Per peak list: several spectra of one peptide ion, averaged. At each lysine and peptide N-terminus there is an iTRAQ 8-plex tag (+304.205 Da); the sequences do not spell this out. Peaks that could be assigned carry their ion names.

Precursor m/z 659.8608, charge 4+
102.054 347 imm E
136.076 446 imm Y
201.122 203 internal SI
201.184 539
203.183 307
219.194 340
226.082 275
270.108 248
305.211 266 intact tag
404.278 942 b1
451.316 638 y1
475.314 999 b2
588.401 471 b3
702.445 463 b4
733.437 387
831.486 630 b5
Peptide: VAINEIAESIMAFNTNYK
Confidence in the match: highly likely
Modifications: only the fixed ones | Formula: C104[13C]14H190N28[15N]2O35S | Cleavages seen: 6 of 17 | Organism: Arabidopsis thaliana | Order taken from the database: I6-Y17

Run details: organism=Arabidopsis thaliana. Ions fragmented via HCD.